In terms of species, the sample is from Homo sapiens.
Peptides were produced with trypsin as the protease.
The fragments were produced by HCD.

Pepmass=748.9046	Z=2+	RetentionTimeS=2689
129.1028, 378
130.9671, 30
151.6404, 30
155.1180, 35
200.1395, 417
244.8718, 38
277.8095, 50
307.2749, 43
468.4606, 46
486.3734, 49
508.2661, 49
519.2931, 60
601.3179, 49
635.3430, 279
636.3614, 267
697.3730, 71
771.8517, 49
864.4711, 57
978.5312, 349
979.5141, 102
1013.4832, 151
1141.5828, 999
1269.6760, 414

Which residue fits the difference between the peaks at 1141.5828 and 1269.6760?
The residue mass of lysine (K) is 128.0950, which matches the gap of 128.0932.

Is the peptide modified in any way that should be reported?
Nope.

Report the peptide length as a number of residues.
Number of residues: 11.

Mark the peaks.
y4+	636.3614
y6+	864.4711
y8+	1141.5828
y9+	1269.6760
y9++	635.3430
b4+	519.2931
y1-H2O+	129.1028
a2+	200.1395

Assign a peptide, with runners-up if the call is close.
1) NIKYNLDFWRK, almost certain, 99%

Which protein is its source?
GDP-L-fucose synthase (GFUS, Q13630), residues 79 to 89.

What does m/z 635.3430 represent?
That peak, m/z 635.3430, is y9++: the last 9 residues (KYNLDFWRK), charge 2+.